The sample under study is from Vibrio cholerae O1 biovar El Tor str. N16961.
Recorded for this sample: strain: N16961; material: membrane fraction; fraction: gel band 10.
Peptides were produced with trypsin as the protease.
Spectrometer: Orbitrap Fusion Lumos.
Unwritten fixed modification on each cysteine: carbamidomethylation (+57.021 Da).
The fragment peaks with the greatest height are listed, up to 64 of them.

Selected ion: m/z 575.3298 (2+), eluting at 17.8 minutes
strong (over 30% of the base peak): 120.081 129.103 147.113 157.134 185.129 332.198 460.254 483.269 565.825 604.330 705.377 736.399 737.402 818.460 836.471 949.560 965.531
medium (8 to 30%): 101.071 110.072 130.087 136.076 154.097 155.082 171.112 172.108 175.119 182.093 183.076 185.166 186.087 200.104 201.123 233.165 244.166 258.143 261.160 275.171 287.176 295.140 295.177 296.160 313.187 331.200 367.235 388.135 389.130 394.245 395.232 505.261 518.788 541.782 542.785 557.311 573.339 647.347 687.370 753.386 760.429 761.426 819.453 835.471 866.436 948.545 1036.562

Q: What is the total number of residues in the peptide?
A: 10 residues long.

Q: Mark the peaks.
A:
120.081	F immonium
129.103	y1-H2O
130.087	y1-NH3
147.113	y1
157.134	a2
185.129	b2
332.198	b3
483.269	y8^2
518.788	y9^2
687.370	y6-H2O
705.377	y6
818.460	y7
965.531	y8
1036.562	y9

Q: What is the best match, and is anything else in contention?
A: LAFLESDKVK [99%]
Likely also present: QALVYLGQQK (2+), giving b2 200.104, y2 275.171, b3 313.187, y4 460.254, y5 573.339, y6 736.399, y7 835.471